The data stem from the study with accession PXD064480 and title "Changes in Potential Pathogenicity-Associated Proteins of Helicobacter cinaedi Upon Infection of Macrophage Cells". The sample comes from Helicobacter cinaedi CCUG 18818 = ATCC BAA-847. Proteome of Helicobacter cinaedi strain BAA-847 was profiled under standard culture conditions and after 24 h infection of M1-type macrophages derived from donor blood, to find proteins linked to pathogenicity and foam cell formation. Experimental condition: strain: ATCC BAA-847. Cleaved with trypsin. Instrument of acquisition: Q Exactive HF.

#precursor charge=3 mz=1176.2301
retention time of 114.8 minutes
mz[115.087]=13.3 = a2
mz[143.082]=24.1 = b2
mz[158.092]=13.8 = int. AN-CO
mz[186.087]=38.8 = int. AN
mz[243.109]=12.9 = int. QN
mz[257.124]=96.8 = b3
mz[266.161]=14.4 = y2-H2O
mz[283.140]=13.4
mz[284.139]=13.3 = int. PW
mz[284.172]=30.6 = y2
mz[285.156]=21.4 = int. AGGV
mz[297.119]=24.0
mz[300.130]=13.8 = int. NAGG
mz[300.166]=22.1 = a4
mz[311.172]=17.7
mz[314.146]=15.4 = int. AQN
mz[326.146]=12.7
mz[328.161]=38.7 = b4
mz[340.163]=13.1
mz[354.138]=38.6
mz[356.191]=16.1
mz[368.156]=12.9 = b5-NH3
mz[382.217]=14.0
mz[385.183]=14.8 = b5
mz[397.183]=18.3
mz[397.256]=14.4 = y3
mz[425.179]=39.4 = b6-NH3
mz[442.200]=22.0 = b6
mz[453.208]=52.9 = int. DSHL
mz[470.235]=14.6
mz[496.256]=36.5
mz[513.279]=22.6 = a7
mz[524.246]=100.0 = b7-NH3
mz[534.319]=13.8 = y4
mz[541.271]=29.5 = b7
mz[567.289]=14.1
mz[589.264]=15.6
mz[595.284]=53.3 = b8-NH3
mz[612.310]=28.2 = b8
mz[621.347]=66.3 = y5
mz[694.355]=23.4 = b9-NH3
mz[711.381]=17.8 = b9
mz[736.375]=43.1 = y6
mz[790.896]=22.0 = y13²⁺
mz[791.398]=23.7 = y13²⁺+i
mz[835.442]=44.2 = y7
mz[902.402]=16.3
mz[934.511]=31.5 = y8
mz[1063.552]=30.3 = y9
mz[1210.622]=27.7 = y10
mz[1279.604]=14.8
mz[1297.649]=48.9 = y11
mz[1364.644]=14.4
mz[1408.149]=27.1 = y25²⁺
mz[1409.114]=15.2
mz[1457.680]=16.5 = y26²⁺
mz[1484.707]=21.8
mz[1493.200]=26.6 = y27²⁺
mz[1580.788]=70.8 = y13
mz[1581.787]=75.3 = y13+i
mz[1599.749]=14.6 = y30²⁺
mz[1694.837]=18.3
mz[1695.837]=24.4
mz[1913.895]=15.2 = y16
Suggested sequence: AANAGGVAVSGLEMAQNASMN(deam)PWSFEVVDSHLHK at M+1
ID confidence: possible, 55%
Lower-ranked matches: AANAGGVAVSGLEMAQN(deam)ASMNPWSFEVVDSHLHK at M+1 (unlikely, 25%); AANAGGVAVSGLEMAQ(deam)NASMNPWSFEVVDSHLHK at M+1 (unlikely, 5%)
Source protein: Glutamate dehydrogenase (gdhA, A0AAI8MPV1)
Taxon: Helicobacter cinaedi
Precursor neutral mass: 3525.668 Da (M+1 peak)